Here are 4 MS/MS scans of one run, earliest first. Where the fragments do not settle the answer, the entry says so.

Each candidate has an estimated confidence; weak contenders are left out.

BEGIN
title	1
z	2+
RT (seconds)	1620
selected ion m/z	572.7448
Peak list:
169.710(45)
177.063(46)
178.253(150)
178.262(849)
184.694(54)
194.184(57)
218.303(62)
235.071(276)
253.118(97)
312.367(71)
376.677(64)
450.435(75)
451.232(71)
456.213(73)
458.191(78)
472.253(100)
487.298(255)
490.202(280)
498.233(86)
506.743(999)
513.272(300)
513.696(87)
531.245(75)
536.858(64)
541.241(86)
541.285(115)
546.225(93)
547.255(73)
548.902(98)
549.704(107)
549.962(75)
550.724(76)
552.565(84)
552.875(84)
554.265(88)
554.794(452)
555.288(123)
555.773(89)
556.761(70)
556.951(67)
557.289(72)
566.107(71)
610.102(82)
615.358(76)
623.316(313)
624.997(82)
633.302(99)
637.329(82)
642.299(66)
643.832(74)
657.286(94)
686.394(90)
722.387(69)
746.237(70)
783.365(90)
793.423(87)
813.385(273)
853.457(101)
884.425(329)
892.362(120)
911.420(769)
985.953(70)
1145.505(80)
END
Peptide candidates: not identified
Observed mass: 1143.475 Da
Part of the spectrum fits: AEQEAQRAQL (2+), giving b4 458.191, y4 487.298, y5 615.358, b6 657.286, y6 686.394, b7 813.385, b8 884.425

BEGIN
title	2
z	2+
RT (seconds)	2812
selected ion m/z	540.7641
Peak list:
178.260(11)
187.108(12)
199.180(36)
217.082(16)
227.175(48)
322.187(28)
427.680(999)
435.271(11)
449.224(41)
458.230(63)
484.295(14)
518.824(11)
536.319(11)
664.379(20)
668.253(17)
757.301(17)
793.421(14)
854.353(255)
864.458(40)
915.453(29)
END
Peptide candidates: {"DTAEQVIASF": "high"}
Chemical formula: C47H73N11O18
Error: +0.1 ppm
Protein match: Alpha-actinin-2 (ACTN2, P35609)
Taxon: Homo sapiens
Observed mass: 1079.514 Da
Matched peaks:
| m/z | ion |
|---|---|
| 217.082 | b2 |
| 536.319 | y5 |
| 664.379 | y6 |
| 793.421 | y7 |
| 864.458 | y8 |
| 915.453 | b9 |

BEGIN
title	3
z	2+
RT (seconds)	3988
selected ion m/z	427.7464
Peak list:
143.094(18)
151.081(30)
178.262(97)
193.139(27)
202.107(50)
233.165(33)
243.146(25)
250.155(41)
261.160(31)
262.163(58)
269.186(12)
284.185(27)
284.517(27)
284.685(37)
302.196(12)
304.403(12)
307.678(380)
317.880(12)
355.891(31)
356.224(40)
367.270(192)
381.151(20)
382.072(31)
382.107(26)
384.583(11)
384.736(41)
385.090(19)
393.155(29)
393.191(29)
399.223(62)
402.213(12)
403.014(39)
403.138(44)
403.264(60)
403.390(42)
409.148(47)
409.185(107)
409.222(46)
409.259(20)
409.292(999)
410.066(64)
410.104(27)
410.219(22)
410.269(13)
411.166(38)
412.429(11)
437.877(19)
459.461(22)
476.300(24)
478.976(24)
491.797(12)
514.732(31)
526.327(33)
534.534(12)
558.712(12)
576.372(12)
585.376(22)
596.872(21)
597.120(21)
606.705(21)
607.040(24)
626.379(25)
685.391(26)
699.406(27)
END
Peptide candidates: no confident match
Observed mass: 853.478 Da

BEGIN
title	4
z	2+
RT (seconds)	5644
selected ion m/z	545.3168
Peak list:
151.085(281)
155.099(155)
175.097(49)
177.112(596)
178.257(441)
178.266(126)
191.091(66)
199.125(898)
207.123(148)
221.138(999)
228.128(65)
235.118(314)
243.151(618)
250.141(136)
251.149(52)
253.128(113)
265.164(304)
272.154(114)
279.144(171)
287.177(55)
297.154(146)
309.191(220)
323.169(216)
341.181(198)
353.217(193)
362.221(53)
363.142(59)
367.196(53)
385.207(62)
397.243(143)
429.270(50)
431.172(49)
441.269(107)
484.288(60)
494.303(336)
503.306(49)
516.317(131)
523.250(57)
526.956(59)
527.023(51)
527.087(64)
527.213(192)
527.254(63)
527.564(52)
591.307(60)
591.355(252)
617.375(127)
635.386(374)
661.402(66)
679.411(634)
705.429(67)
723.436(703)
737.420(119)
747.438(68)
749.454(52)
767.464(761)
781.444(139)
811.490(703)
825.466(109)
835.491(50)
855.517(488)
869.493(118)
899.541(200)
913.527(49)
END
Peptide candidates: no confident match
Observed mass: 1088.619 Da

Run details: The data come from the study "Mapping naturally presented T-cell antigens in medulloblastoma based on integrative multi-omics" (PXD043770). Taxon: Homo sapiens. Experimental condition: material: brain tumor tissue; clinical group: medulloblastoma; extract: HLA class I immunoprecipitation (W6/32). There was no protease digestion in this experiment. Fragment spectra were generated by CID and measured on Orbitrap Fusion Lumos.